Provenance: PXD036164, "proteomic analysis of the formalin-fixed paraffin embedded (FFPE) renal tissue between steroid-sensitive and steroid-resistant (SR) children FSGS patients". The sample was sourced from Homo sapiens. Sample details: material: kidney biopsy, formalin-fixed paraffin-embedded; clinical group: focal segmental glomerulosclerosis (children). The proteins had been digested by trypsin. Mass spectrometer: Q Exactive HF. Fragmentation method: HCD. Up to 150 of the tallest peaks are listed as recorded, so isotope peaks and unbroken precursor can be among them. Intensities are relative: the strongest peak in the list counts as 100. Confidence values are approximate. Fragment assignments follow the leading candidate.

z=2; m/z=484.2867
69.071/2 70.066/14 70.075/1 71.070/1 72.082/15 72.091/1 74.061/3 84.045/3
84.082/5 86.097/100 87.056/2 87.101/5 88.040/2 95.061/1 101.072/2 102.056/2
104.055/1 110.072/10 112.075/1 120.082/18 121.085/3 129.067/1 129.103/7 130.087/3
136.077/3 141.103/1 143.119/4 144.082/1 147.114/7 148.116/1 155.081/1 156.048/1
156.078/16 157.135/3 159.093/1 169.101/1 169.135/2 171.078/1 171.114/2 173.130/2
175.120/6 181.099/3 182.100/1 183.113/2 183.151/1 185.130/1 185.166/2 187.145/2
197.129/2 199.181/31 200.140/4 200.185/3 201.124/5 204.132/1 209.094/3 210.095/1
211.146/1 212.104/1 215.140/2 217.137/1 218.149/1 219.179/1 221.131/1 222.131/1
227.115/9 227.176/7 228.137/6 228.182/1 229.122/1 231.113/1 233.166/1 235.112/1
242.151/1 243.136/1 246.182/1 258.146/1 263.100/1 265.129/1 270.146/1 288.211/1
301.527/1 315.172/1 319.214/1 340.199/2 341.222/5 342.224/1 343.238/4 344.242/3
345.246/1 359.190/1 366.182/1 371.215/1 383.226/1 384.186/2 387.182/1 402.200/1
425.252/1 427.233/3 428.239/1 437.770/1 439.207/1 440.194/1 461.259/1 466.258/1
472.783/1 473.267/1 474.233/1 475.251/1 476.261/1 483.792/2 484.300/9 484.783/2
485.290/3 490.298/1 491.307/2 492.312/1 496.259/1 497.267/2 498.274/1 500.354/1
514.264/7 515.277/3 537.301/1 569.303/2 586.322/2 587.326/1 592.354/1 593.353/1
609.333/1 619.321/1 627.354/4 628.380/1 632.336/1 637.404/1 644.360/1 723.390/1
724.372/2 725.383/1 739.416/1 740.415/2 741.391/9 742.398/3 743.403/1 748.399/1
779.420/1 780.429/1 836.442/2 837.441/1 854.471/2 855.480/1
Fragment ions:
156.078 → y1 +H
227.115 → y2 +A
340.199 → y3 +L
427.233 → y4 +S
514.264 → y5 +S
627.354 → y6 +L
741.391 → y7 +N
854.471 → y8 +I
227.176 → b2 +II
341.222 → b3 +N
496.259 → y5-H2O
609.333 → y6-H2O
724.372 → y7-NH3
199.181 → a2
157.135 → int LA-CO
173.130 → int LS-CO
183.113 → int LS-H2O
185.130 → int LA
200.140 → int IN-CO
201.124 → int LS
228.137 → int IN
402.200 → int NLSS
86.097 → L/I immonium
87.056 → N immonium
110.072 → H immonium
87.101 → L/I immonium isotope
200.185 → a2 isotope
228.182 → b2 isotope
342.224 → b3 isotope
428.239 → y4 isotope
742.398 → y7 isotope
743.403 → y7 2nd isotope
855.480 → y8 isotope
Best candidate: IINLSSLAH
Estimated confidence: almost certain
Molecular formula: C43H74N12O13
Monoisotopic mass: 966.5498 Da
Explained intensity: 51%
Bond coverage: 8 of 8
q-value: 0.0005
Species: Homo sapiens
Observed mass: 966.559 Da